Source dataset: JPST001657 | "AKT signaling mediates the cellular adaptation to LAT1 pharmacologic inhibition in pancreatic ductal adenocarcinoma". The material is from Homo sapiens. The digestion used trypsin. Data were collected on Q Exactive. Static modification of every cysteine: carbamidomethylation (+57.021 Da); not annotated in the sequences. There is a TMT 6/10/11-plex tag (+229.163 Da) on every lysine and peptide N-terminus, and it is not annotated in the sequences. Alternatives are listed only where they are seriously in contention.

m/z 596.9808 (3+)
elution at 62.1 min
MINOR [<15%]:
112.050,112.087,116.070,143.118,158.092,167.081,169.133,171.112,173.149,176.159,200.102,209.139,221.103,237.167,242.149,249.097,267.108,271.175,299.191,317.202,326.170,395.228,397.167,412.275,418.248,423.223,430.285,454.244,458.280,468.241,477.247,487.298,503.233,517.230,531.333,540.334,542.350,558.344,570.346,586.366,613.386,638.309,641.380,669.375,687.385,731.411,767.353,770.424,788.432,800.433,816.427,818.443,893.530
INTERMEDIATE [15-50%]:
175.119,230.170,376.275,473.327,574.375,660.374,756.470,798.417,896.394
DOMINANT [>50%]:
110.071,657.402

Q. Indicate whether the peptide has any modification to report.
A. Yep: phosphorylation on S1.

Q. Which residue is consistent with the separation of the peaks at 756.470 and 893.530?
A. The spacing comes out at 137.060. That corresponds to histidine (H), residue mass 137.059.

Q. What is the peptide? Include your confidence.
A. {"S(+79.97)LQEEHVAVAQLR": "firm"}

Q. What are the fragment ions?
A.
m/z 175.119: y1
m/z 487.298: y4
m/z 586.366: y5
m/z 657.402: y6
m/z 756.470: y7
m/z 893.530: y8
m/z 397.167: b1
m/z 638.309: b3
m/z 767.353: b4
m/z 896.394: b5
m/z 517.230: b6 2+
m/z 158.092: y1-NH3
m/z 271.175: y2-NH3
m/z 412.275: b2-H3PO4
m/z 540.334: b3-H3PO4
m/z 669.375: b4-H3PO4
m/z 798.417: b5-H3PO4
m/z 468.241: b6-H3PO4 2+
m/z 143.118: int VA-CO
m/z 171.112: int VA
m/z 200.102: int AQ
m/z 242.149: int LQ
m/z 249.097: int EH-H2O
m/z 267.108: int EH
m/z 110.071: Imm-H
m/z 112.087: Imm-R-NH3
m/z 230.170: whole tag